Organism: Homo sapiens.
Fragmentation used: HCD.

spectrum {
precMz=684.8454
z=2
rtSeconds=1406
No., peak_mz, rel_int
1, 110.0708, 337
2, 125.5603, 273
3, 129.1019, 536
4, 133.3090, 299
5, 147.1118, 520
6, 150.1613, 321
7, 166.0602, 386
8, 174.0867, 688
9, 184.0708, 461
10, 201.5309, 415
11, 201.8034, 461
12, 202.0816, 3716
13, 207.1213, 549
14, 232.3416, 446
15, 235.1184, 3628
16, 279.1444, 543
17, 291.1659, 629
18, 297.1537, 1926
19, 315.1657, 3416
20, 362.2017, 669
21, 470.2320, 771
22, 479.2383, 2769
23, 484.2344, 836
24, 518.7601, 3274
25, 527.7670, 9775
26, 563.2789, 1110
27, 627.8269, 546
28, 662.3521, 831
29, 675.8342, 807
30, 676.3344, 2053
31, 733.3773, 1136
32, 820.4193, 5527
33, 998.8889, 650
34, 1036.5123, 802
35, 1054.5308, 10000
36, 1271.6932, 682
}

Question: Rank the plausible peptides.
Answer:
  NSLPHSAVSNAGSK (confidence 0.99)

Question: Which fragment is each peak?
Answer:
| m/z | ion |
|---|---|
| 110.0708 | H immonium |
| 129.1019 | y1-H2O |
| 147.1118 | y1 |
| 174.0867 | a2 |
| 184.0708 | b2-H2O |
| 202.0816 | b2 |
| 235.1184 | internal-PH |
| 291.1659 | y3 |
| 297.1537 | b3-H2O |
| 315.1657 | b3 |
| 362.2017 | y4 |
| 470.2320 | y10-H2O 2+ |
| 479.2383 | y10 2+ |
| 518.7601 | y11-H2O 2+ |
| 527.7670 | y11 2+ |
| 563.2789 | y6 |
| 627.8269 | y13 2+ |
| 662.3521 | y7 |
| 675.8342 | precursor-H2O 2+ |
| 676.3344 | precursor-NH3 2+ |
| 733.3773 | y8 |
| 820.4193 | y9 |
| 1036.5123 | y11-H2O |
| 1054.5308 | y11 |

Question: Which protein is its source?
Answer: WD repeat-containing protein 20 (WDR20, Q8TBZ3), residues 433 to 446.

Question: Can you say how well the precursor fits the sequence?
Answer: Calculated m/z 684.8469 implies an error of -2.3 ppm.